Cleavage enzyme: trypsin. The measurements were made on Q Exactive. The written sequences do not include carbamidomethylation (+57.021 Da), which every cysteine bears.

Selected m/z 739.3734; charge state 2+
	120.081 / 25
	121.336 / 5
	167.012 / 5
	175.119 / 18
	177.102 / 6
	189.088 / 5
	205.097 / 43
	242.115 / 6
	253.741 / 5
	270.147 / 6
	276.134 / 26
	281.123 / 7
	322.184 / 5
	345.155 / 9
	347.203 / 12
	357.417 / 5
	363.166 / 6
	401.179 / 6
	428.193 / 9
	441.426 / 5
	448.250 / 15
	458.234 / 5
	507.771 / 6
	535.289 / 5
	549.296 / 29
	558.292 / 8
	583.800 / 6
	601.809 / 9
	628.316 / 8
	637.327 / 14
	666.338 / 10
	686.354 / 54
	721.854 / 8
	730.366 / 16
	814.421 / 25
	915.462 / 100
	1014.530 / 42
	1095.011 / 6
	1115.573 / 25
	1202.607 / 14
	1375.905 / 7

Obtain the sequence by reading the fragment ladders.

Precursor (2+) at m/z 739.3734: neutral mass 1476.732 Da.

From a start of water plus a proton (19.018), the y ions read from the C-terminal end:
y1 175.119: +156.101 = R
y3 347.203: +172.084 = tentatively A + T, order unknown
y4 448.250: +101.047 = T
y5 549.296: +101.046 = T
y6 686.354: +137.058 = H
y7 814.421: +128.067 = Q
y8 915.462: +101.041 = T
y9 1014.530: +99.068 = V
y10 1115.573: +101.043 = T
y11 1202.607: +87.034 = S
From the final y ion to the whole peptide (MH+): 275.13 = tentatively F + Q, or K + M(+15.99), order unknown

Here is the b series, read from the N-terminus and starting from a proton (1.007):
b2 205.097: +204.090 = tentatively F + G, order unknown
b3 276.134: +71.037 = A
b4 363.166: +87.032 = S

These singly charged ions give only part of the sequence: <gap 204.090>ASTVTQHTT<gap 172.084>R.

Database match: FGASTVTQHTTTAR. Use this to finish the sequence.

- FG: calculated 204.090, observed 204.090
- TA: calculated 172.085, observed 172.084
Peptide mass: 1476.732 Da (calculated).

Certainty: very strong
Explained peaks: imm. F at 120.081 | y1 at 175.119 | a2 at 177.102 | int. ST at 189.088 | b2 at 205.097 | b3 at 276.134 | b4-H2O at 345.155 | y3 at 347.203 | b4 at 363.166 | y4 at 448.250 | y8(2+) at 458.234 | y9(2+) at 507.771 | y5 at 549.296 | y10(2+) at 558.292 | y11(2+) at 601.809 | y12-H2O(2+) at 628.316 | y12(2+) at 637.327 | y6 at 686.354 | precursor-H2O(2+) at 730.366 | y7 at 814.421 | y8 at 915.462 | y9 at 1014.530 | y10 at 1115.573 | y11 at 1202.607